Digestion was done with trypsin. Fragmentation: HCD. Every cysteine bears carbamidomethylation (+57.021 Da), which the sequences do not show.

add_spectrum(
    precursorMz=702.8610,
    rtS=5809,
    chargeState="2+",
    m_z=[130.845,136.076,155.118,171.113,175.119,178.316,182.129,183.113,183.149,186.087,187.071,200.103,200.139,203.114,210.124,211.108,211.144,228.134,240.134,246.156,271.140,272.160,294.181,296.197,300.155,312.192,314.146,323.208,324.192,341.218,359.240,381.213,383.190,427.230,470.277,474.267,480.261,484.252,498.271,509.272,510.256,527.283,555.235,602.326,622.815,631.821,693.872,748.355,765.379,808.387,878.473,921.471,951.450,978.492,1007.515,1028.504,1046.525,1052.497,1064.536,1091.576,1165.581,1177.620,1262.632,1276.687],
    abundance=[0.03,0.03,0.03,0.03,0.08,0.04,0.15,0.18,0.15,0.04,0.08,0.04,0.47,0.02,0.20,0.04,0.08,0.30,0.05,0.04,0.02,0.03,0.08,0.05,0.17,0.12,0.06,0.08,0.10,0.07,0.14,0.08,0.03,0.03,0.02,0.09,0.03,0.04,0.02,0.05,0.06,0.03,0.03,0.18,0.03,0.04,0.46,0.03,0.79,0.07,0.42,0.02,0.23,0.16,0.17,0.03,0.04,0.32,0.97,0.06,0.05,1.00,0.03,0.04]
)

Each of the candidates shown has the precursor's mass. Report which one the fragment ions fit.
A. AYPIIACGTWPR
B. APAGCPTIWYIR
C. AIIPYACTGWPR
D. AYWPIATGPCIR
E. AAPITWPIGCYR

Best fit: E
The matched b and y ions number 1 for A, 3 for B, 1 for C, 1 for D and 9 for E.

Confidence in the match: 99%
Fragment matches: 136.076 = Y immonium, 175.119 = y1, 240.134 = b3, 294.181 = int(PIT-H2O), 312.192 = int(PIT), 383.190 = y6^2, 498.271 = int(PITW), 555.235 = y4, 622.815 = y10-H2O^2, 631.821 = y10^2, 951.450 = y7, 1052.497 = y8, 1165.581 = y9, 1262.632 = y10
Likely co-fragmented peptide: QVIGEIYQDLAR/2 at m/z 702.88, with 228.134 = b2, 246.156 = y2, 341.218 = b3, 359.240 = y3, 474.267 = y4, 527.283 = b5, 602.326 = y5, 878.473 = y7, 1007.515 = y8, 1064.536 = y9, 1177.620 = y10, 1276.687 = y11